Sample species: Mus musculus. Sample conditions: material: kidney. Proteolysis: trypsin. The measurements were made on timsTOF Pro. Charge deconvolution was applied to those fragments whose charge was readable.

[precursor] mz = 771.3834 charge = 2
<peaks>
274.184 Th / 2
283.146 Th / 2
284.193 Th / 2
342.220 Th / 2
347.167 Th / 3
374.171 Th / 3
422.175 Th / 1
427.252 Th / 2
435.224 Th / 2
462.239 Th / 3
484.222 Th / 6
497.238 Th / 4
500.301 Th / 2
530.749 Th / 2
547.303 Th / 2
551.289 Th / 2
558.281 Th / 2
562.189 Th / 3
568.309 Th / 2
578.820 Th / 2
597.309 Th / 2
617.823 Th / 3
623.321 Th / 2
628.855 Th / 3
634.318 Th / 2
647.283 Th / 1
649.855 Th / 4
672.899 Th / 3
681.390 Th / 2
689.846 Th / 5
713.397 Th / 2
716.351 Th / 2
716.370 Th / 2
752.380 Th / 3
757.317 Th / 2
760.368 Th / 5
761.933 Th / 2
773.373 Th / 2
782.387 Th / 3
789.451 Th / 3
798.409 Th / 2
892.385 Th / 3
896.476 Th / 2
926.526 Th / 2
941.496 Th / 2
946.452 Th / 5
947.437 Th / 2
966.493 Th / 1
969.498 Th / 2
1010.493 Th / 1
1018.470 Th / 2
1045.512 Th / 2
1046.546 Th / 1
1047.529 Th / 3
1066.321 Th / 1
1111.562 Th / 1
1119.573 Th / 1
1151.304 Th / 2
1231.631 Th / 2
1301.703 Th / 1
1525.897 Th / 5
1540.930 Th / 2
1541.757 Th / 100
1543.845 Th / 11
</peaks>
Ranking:
  YFK(+58.01)VWLYHDGR	40%
Neutral mass: 1540.752 Da
Ions assigned:
283.15,a2
347.17,y3
484.22,y4
497.24,b3
647.28,y5
689.85,y10^2
760.37,y6
782.39,b5
946.45,y7
1045.51,y8
1231.63,y9
1541.76,prec